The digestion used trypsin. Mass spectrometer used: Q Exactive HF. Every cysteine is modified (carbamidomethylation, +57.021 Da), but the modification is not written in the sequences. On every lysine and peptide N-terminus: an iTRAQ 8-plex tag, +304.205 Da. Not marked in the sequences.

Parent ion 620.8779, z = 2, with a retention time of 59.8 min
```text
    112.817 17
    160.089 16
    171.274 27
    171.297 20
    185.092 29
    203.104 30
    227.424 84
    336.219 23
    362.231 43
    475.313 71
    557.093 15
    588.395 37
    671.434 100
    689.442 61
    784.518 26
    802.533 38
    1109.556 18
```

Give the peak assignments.
362.231	b1 +G
475.313	b2 +L
588.395	b3 +L
689.442	b4 +T
802.533	b5 +L
671.434	b4-H2O
784.518	b5-H2O

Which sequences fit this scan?
GLLTLFATT
Certainty: very strong, 98%
Runners-up: none

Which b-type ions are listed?
b1, b2, b3, b4 and b5.

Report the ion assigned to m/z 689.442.
The identity of the m/z 689.442 peak is b4: the first 4 residues (GLLT), charge 1+.

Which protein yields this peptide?
Dolichol-phosphate mannosyltransferase subunit 1 (DPM1, A0A452FXS3), residues 252 to 260; it is shared, with other genes numbering 1.